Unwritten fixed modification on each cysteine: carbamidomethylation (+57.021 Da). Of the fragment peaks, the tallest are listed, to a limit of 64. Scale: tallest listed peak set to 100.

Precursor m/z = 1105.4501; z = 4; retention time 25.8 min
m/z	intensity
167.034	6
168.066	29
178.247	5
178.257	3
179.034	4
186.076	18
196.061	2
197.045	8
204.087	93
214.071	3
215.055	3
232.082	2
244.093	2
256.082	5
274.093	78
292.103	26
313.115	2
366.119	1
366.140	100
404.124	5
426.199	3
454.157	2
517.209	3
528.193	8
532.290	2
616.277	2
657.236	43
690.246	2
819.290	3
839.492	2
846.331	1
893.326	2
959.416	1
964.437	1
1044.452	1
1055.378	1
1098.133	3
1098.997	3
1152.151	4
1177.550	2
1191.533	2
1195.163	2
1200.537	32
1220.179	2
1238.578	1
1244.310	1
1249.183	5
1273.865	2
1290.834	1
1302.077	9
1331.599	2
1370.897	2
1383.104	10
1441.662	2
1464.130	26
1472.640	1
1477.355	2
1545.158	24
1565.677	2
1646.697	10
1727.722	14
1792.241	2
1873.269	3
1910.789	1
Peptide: DQCIVDDITYNVNDTFHK plus an N-glycan near 2222 Da; its composition is open
Certainty: 90%
Fragment annotation: y4 = 532.290, y10 = 1238.578, b2 +DQ = 244.093, b3 +C = 404.124, b4 +I = 517.209, b5 +V = 616.277, b7 +DD = 846.331, b8 +I = 959.416, ox HexNAc-2H2O = 168.066, ox HexNAc-H2O = 186.076, ox HexNAc = 204.087, ox NeuAc-H2O = 274.093, ox NeuAc = 292.103, ox HexHexNAc = 366.140, ox Hex2HexNAc = 528.193, ox HexHexNAcNeuAc = 657.236, Y0++ = 1098.997, Y1++ = 1200.537, Y2++ = 1302.077, Y3++ = 1383.104, Y4++ = 1464.130, Y5++ = 1545.158

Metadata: The sample originates from Homo sapiens. The proteins underwent trypsin digestion. Setup: Orbitrap Fusion Lumos, HCD.